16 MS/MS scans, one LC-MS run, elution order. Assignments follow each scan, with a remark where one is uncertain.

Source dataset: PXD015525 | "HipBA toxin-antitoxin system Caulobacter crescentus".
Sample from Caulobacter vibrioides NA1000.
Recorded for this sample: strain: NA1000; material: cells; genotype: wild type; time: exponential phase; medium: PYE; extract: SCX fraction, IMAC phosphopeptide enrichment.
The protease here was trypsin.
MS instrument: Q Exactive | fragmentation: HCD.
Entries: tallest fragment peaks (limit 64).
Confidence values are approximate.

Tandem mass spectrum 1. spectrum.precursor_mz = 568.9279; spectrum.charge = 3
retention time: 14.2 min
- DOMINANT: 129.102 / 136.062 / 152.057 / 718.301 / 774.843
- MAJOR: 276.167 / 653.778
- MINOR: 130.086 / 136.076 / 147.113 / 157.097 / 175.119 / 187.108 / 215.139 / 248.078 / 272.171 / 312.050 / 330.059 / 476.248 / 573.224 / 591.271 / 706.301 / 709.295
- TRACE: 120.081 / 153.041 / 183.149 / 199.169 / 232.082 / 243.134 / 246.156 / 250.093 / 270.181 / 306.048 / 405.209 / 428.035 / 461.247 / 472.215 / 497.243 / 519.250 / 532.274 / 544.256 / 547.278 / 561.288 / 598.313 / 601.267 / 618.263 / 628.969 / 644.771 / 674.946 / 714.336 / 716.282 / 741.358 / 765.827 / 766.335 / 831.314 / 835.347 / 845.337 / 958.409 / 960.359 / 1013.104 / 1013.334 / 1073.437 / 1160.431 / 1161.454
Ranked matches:
1. GVIEAREDEDDAETR (prob. 99%)
Precursor error: +1.2 ppm
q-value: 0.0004
Protein's organism: Caulobacter vibrioides
Measured neutral mass: 1703.762 Da
Fragment ions: 129.102 a2+, 157.097 b2+, 175.119 y1+, 215.139 int IE-CO, 243.134 int IE, 270.181 b3+, 276.167 y2+, 405.209 y3+, 472.215 int ARED, 476.248 y4+, 591.271 y5+, 618.263 y10++, 644.771 y11-H2O++, 653.778 y11++, 706.301 y6+, 709.295 y12-H2O++, 718.301 y12++, 765.827 b14++, 766.335 y13-NH3++, 774.843 y13++, 835.347 y7+

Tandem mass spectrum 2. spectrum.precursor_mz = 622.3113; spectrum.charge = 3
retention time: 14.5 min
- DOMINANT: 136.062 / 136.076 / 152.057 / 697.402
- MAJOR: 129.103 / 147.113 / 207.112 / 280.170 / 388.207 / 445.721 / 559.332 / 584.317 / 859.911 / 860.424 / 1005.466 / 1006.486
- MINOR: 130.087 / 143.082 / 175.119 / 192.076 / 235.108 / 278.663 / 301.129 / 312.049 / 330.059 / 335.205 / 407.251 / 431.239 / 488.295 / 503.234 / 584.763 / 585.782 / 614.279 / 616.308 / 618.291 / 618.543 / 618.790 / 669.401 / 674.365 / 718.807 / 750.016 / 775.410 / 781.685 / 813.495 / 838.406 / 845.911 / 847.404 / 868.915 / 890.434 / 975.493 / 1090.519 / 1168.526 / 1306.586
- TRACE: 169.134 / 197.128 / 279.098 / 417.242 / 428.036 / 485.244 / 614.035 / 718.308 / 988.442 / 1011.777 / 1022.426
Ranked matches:
1. AAGREVLYDDTDARGGAK (prob. 99%)
Precursor error: +2.4 ppm
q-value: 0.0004
Protein's organism: Caulobacter vibrioides
Measured neutral mass: 1863.912 Da
Fragment ions: 129.103 y1-H2O+, 130.087 y1-NH3+, 136.076 imm Y, 143.082 b2+, 147.113 y1+, 279.098 int YD, 280.170 y6++, 388.207 y8++, 445.721 y9++, 485.244 b5+, 488.295 y5+, 503.234 y10++, 559.332 y6+, 584.317 b6+, 584.763 y11++, 616.308 p-H2O+++, 669.401 a7+, 674.365 y7+, 697.402 b7+, 775.410 y8+, 859.911 b17++, 890.434 y9+, 975.493 b9+, 988.442 y10-NH3+, 1005.466 y10+, 1090.519 b10+, 1168.526 y11+, 1306.586 b12+

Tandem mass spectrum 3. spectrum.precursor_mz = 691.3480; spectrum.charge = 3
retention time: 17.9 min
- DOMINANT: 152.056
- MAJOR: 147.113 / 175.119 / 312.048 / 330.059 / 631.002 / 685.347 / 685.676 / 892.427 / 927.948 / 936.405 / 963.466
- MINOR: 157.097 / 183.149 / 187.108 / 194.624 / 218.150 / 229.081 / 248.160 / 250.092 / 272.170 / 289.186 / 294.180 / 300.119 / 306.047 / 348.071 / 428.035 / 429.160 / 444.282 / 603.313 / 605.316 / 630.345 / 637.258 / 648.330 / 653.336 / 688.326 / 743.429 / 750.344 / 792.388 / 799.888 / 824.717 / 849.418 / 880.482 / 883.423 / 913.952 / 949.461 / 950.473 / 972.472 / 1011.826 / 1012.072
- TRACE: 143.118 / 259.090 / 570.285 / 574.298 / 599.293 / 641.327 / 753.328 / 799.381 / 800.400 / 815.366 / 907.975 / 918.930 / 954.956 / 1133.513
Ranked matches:
1. EEVVEENRERLAEAEAAK (prob. 90%)
Precursor error: +1.9 ppm
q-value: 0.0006
Protein's organism: Caulobacter vibrioides
Measured neutral mass: 2071.022 Da
Fragment ions: 147.113 y1+, 218.150 y2+, 259.090 b2+, 289.186 y3+, 605.316 y16+++, 648.330 y17+++, 685.347 p-H2O+++, 685.676 p-NH3+++, 792.388 b13++, 799.888 y14-NH3++, 849.418 y15-NH3++, 883.423 b15-H2O++, 892.427 b15++, 918.930 b16-H2O++, 927.948 b16++, 954.956 b17-NH3++, 963.466 b17++

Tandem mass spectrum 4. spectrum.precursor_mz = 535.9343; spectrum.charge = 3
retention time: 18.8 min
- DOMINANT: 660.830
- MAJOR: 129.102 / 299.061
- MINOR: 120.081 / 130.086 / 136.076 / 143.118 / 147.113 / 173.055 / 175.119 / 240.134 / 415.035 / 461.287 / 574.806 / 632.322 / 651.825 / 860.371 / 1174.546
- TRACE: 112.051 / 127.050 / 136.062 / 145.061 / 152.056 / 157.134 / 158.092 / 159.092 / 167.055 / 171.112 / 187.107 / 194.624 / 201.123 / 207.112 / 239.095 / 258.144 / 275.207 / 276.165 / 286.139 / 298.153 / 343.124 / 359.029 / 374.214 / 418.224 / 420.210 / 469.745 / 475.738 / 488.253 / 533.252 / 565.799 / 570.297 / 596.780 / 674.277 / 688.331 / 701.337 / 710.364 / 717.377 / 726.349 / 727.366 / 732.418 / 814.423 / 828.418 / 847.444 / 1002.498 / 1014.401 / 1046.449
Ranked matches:
1. DGIGDSTLDRDWKK (prob. 99%)
Precursor error: +1.0 ppm
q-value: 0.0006
Protein's organism: Caulobacter vibrioides
Measured neutral mass: 1604.781 Da
Fragment ions: 129.102 y1-H2O+, 130.086 y1-NH3+, 143.118 int GI-CO, 145.061 a2+, 147.113 y1+, 159.092 imm W, 171.112 int GI, 173.055 b2+, 258.144 a3+, 275.207 y2+, 286.139 b3+, 461.287 y3+, 565.799 y9-H2O++, 574.806 y9++, 632.322 y10++, 651.825 y11-H2O++, 660.830 y11++, 717.377 y12++, 732.418 y5+, 847.444 y6+

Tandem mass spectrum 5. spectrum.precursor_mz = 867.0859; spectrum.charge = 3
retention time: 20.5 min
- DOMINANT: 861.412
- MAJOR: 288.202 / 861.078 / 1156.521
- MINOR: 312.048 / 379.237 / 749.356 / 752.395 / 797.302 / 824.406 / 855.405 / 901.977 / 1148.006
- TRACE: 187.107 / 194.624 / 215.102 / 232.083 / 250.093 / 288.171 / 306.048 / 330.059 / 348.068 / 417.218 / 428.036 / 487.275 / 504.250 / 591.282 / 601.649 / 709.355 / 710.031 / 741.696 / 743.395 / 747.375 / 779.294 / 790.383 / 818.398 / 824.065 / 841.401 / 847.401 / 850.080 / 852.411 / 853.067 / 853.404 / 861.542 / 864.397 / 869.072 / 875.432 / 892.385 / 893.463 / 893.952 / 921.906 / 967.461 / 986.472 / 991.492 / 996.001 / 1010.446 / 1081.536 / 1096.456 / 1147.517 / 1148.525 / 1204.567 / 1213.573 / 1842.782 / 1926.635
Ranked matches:
1. ETENHADLADRASSETDRALELR (prob. 60%)
Measured neutral mass: 2598.236 Da
Fragment ions: 288.202 y2+, 379.237 y6++, 487.275 y8++, 743.395 y13-H2O++, 747.375 y20+++, 752.395 y13++, 779.294 b7-H2O+, 790.383 y21+++, 797.302 b7+, 824.065 y22+++, 861.078 p-H2O+++, 861.412 p-NH3+++, 892.385 b8-H2O+, 893.463 y16-NH3++, 901.977 y16++, 1096.456 b10+, 1147.517 b21-H2O++, 1148.006 b21-NH3++, 1156.521 b21++, 1204.567 b22-NH3++, 1842.782 b17+

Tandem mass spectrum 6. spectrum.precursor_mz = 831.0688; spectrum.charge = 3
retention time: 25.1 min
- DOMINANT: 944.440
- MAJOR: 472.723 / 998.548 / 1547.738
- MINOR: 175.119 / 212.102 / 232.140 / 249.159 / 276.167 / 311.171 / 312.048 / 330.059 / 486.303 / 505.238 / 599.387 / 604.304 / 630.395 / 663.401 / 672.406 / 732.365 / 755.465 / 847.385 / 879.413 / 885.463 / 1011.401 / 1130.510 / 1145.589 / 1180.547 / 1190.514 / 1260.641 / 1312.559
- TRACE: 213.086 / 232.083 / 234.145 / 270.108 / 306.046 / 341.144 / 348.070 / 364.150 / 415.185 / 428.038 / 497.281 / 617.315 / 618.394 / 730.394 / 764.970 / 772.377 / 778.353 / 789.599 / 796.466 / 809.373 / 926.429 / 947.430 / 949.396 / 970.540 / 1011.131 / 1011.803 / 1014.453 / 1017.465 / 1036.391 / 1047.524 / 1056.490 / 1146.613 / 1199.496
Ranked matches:
1. TSGAARPMLIFDTGEPDGAVSADGR (prob. 99%)
Precursor error: +1.5 ppm
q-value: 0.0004
Protein's organism: Caulobacter vibrioides
Measured neutral mass: 2490.185 Da
Fragment ions: 175.119 y1+, 213.086 int PD, 232.140 y2+, 270.108 int PDG, 341.144 int PDGA, 364.150 int FDT, 472.723 y10++, 505.238 y5+, 604.304 y6+, 732.365 y8+, 772.377 b8+, 847.385 y9+, 885.463 b9+, 926.429 y10-H2O+, 944.440 y10+, 998.548 b10+, 1130.510 y12+, 1260.641 b12+, 1547.738 b15+

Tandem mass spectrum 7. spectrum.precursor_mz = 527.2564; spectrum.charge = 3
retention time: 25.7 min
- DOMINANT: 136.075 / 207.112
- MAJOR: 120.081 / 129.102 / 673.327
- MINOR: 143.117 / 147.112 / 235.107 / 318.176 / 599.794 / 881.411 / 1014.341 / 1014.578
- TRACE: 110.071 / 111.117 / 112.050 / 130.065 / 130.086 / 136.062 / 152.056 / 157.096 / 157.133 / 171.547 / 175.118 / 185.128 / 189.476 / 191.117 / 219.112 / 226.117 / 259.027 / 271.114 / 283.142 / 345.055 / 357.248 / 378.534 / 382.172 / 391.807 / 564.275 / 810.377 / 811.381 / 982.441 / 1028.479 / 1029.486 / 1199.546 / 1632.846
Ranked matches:
1. AYFAYFRDLDGNK (prob. 90%)
Precursor error: +0.4 ppm
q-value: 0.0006
Protein's organism: Caulobacter vibrioides
Measured neutral mass: 1578.747 Da
Fragment ions: 120.081 imm F, 129.102 y1-H2O+, 130.086 y1-NH3+, 136.075 imm Y, 147.112 y1+, 191.117 int FA-CO, 207.112 a2+, 219.112 int FA, 235.107 b2+, 318.176 y3+, 382.172 b3+, 564.275 y9++, 599.794 y10++, 673.327 y11++

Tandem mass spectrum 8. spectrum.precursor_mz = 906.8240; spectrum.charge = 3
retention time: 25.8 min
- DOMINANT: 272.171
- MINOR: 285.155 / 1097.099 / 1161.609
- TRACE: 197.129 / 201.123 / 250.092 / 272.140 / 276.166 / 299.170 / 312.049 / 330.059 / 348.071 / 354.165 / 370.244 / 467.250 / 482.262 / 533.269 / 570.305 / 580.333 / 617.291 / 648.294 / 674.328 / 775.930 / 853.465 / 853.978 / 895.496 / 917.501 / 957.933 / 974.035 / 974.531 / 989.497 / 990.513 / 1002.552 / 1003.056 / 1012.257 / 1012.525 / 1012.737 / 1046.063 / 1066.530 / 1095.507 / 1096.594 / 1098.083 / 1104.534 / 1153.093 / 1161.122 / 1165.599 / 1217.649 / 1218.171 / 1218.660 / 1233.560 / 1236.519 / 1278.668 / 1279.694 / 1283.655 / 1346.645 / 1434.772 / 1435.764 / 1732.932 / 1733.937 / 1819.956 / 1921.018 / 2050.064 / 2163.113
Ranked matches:
1. VGQLETSGLQGVIVRPGNVLEGGADPR (prob. 90%)
Precursor error: +1.5 ppm
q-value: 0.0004
Protein's organism: Caulobacter vibrioides
Measured neutral mass: 2717.450 Da
Fragment ions: 272.171 y2+, 285.155 b3+, 299.170 int GQL, 853.465 y17++, 917.501 y18++, 974.035 y19++, 974.531 y19++ iso1, 1002.552 y20++, 1003.056 y20++ iso1, 1046.063 y21++, 1066.530 y11-H2O+, 1096.594 y22++, 1097.099 y22++ iso1, 1161.122 y23++, 1217.649 y24++

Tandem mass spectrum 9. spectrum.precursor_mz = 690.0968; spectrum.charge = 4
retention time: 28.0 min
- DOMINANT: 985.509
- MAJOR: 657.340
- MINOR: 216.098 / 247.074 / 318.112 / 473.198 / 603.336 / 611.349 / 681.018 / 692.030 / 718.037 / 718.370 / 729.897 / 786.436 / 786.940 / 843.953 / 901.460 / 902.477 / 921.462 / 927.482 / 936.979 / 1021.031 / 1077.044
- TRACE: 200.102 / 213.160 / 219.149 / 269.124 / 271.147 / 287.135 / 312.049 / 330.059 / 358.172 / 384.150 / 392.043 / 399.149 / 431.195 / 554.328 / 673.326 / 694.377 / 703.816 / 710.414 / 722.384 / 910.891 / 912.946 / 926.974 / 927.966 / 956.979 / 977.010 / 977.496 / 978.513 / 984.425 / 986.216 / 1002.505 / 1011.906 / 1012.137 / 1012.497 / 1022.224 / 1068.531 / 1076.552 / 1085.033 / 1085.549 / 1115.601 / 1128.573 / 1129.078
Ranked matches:
1. ALMDASQAPADDIATRIDALDWNRK (prob. 99%)
Precursor error: +1.1 ppm
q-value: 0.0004
Protein's organism: Caulobacter vibrioides
Measured neutral mass: 2756.358 Da
Fragment ions: 200.102 int QA, 216.098 int SQ, 247.074 int MD, 269.124 int ASQ-H2O, 287.135 int ASQ, 318.112 int MDA, 358.172 int ASQA, 399.149 int PADD, 431.195 b4+, 603.336 y4+, 657.340 y17+++, 681.018 y18+++, 694.377 y11++, 718.370 y5+, 729.897 y12++, 786.436 y13++, 786.940 y13++ iso1, 843.953 y14++, 901.460 y15++, 902.477 y7+, 927.966 y16-H2O++, 936.979 y16++, 977.010 y17-NH3++, 985.509 y17++, 1012.497 y18-NH3++, 1021.031 y18++, 1076.552 y19-NH3++, 1128.573 y20++, 1129.078 y20++ iso1

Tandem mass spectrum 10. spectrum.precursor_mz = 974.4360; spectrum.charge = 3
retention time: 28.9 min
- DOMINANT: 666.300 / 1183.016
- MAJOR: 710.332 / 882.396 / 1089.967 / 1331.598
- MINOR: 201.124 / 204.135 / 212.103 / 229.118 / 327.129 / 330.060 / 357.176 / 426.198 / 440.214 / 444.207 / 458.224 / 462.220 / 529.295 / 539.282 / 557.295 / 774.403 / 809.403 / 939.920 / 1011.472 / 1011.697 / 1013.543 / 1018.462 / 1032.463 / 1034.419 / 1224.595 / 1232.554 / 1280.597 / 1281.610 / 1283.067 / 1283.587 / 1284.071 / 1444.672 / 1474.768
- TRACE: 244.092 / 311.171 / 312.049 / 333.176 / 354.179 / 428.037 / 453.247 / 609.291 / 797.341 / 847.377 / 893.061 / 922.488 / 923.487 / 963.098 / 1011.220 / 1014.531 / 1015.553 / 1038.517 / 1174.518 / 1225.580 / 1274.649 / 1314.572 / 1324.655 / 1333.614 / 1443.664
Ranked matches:
1. LDQTVWDNADAVFDPTDEDEAGRWR (prob. 99%)
Precursor error: -1.3 ppm
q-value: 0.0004
Protein's organism: Caulobacter vibrioides
Measured neutral mass: 2920.286 Da
Fragment ions: 201.124 a2+, 229.118 b2+, 244.092 int DQ, 357.176 b3+, 440.214 b4-H2O+, 444.207 int DQTV, 458.224 b4+, 529.295 a5+, 539.282 b5-H2O+, 557.295 b5+, 666.300 y11++, 774.403 y6+, 797.341 y13++, 882.396 y15++, 939.920 y16++, 1018.462 y8+, 1032.463 y18++, 1089.967 y19++, 1174.518 y20-NH3++, 1183.016 y20++, 1232.554 y21++, 1283.067 y22++, 1314.572 y11-NH3+, 1331.598 y11+

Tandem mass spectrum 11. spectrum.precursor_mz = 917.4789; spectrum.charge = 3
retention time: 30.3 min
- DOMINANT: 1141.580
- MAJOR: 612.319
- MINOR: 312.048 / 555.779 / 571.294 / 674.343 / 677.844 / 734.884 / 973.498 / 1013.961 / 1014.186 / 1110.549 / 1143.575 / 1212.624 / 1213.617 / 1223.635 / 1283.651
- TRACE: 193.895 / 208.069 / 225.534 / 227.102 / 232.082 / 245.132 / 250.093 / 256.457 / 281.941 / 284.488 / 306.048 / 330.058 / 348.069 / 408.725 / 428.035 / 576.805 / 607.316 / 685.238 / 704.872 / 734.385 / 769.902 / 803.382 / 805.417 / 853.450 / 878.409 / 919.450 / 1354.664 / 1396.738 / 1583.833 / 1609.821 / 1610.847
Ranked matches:
1. ANATRPEIEQIMLAAPAGLEGEALER (prob. 90%)
Precursor error: +2.9 ppm
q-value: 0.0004
Protein's organism: Caulobacter vibrioides
Measured neutral mass: 2749.415 Da
Fragment ions: 227.102 int PE, 245.132 int IM, 555.779 b10++, 571.294 y11++, 612.319 b11++, 674.343 y6+, 677.844 b12++, 734.385 b13++, 769.902 b14++, 803.382 y7+, 805.417 b15++, 853.450 b8+, 973.498 y9+, 1110.549 b10+, 1141.580 y11+, 1212.624 y12+, 1213.617 y12+ iso1, 1223.635 b11+, 1283.651 y13+, 1354.664 b12+, 1396.738 y14+, 1609.821 b15+

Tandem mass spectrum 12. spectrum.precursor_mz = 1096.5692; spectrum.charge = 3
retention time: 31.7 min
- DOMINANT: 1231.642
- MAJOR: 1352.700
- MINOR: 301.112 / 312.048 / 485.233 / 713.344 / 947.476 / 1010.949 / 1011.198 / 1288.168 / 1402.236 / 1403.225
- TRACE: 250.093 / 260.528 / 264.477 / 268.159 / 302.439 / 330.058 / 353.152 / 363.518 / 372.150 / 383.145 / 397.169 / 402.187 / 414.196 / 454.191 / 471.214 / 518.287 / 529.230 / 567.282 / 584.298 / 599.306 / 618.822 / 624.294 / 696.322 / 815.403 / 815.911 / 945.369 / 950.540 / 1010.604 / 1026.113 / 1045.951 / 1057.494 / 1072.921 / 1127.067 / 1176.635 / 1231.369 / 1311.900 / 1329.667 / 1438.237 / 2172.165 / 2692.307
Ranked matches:
1. AINDAVELPIFVYNVPGRTGVDISNDTLER (prob. 90%)
Precursor error: +0.7 ppm
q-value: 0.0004
Protein's organism: Caulobacter vibrioides
Measured neutral mass: 3286.686 Da
Fragment ions: 301.112 int NDA, 397.169 b4-NH3+, 414.196 b4+, 485.233 b5+, 518.287 y4+, 567.282 b6-NH3+, 584.298 b6+, 696.322 b7-NH3+, 713.344 b7+, 815.403 y15++, 815.911 y15++ iso1, 947.476 y8+, 1231.642 y22++, 1288.168 y23++, 1352.700 y24++, 1402.236 y25++

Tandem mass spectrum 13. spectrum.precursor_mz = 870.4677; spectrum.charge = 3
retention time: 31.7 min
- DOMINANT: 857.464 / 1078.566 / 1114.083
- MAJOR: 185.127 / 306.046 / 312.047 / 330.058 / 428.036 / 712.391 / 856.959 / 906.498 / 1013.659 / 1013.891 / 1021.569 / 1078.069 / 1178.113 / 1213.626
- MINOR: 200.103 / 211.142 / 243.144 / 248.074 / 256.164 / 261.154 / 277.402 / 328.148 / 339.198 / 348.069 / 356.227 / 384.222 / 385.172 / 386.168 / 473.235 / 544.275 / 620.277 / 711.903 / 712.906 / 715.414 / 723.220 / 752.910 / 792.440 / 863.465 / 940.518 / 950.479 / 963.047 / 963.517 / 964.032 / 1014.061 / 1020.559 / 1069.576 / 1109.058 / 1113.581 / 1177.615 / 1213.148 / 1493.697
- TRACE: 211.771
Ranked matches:
1. ALAGAADDLVEQGVAVISVDRNIAGGK (prob. 90%)
Precursor error: -0.3 ppm
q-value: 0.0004
Protein's organism: Caulobacter vibrioides
Measured neutral mass: 2608.381 Da
Fragment ions: 185.127 b2+, 200.103 int AGA, 243.144 y3-H2O+, 256.164 b3+, 261.154 y3+, 356.227 a5+, 384.222 b5+, 715.414 y7+, 792.440 y16++, 856.959 y17++, 857.464 y17++ iso1, 906.498 y18++, 963.047 y19++, 1020.559 y20++, 1078.069 y21++, 1078.566 y21++ iso1, 1113.581 y22++, 1177.615 y24++, 1178.113 y24++ iso1, 1213.148 y25++

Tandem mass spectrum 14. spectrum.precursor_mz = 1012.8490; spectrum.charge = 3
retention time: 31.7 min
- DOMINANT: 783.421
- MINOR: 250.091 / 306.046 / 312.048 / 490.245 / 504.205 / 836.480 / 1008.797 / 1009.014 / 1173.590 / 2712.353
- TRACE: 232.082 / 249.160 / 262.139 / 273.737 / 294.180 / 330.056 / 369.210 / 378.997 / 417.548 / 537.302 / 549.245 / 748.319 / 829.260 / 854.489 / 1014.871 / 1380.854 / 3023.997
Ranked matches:
1. SPIASVVTVPAGYDMIYVSGM[+15.9949]VPPVIDDK (prob. 60%)
Measured neutral mass: 3035.525 Da
Fragment ions: 262.139 y2+, 294.180 int VPP, 369.210 b4+, 490.245 y4+, 504.205 int PAGYD, 537.302 b6-H2O+, 783.421 y7+, 836.480 b9-H2O+, 854.489 b9+, 1173.590 y11+

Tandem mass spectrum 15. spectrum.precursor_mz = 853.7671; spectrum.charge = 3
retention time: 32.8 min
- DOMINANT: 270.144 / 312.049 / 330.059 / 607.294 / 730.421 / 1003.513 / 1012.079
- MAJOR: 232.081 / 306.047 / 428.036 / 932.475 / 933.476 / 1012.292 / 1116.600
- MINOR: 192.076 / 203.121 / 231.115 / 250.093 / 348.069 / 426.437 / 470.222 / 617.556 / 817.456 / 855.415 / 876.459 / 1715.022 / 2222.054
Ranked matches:
1. MVPVGTDPNTFVNALADSPTPIFR (prob. 90%)
Precursor error: -1.7 ppm
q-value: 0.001
Protein's organism: Caulobacter vibrioides
Measured neutral mass: 2558.279 Da
Fragment ions: 203.121 a2+, 231.115 b2+, 470.222 int PVGTD, 730.421 y6+, 817.456 y7+, 932.475 y8+, 933.476 y8+ iso1, 1003.513 y9+, 1116.600 y10+

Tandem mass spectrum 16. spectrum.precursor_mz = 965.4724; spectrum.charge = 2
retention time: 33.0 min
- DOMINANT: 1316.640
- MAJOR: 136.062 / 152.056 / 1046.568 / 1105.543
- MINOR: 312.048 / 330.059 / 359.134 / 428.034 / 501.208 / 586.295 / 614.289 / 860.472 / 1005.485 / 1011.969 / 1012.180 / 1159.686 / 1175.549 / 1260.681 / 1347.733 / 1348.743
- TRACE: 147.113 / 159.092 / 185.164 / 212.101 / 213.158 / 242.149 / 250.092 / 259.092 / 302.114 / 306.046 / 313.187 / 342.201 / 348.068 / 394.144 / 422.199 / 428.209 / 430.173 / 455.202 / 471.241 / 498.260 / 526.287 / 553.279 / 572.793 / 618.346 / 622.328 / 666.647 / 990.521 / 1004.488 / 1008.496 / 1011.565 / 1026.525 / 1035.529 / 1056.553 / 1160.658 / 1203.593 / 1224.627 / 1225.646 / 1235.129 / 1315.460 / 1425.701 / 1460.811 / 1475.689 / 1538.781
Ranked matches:
1. AAGWDIPNPPASMFAWAK (prob. 90%)
Precursor error: +3.1 ppm
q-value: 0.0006
Protein's organism: Caulobacter vibrioides
Measured neutral mass: 1928.930 Da
Fragment ions: 147.113 y1+, 159.092 imm W, 359.134 int GWD, 430.173 int AGWD, 501.208 b5+, 553.279 y10++, 586.295 a6+, 614.289 b6+, 622.328 y5+, 1008.496 y9+, 1105.543 y10+, 1316.640 y12+
Probably co-isolated: LVEELSTLSVLEAAELSK/2 at m/z 966.04, with 213.158 b2+, 342.201 b3+, 471.241 b4+, 618.346 y6+, 860.472 y8+, 1046.568 y10+, 1347.733 y13+, 1460.811 y14+